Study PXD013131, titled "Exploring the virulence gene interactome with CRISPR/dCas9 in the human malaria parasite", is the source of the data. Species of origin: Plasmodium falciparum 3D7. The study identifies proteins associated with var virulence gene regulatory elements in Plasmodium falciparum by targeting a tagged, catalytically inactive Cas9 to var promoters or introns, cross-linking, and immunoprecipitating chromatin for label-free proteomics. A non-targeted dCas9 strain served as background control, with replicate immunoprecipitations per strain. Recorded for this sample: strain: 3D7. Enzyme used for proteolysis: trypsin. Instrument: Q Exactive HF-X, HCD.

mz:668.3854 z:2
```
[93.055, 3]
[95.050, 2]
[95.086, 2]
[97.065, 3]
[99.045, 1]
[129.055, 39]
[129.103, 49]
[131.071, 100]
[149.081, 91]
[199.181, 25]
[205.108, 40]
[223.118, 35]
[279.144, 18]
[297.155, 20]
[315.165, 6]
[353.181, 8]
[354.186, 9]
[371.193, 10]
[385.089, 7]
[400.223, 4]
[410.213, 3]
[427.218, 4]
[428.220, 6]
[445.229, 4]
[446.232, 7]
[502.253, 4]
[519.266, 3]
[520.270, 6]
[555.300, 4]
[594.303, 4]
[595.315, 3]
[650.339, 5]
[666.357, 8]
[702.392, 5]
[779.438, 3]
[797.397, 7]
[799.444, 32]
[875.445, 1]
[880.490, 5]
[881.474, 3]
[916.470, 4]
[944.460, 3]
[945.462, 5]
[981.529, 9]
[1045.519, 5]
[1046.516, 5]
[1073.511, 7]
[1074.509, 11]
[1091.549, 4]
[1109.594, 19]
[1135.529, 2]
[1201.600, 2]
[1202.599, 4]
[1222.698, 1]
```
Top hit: LIGATTIAEYRK
Est. probability: 0.90
Mods: none; Chemical formula: C60H102N16O18; Share of listed intensity explained: 19%; Species: Plasmodium falciparum; Neutral mass: 1334.756 Da; Residues the ladder does not order: G3-A4, E9-K12
Explained peaks: 129.103 = y1-H2O | 199.181 = a2 | 555.300 = y10 2+ | 595.315 = y4 | 666.357 = y5 | 779.438 = y6 | 880.490 = y7 | 981.529 = y8 | 1109.594 = y10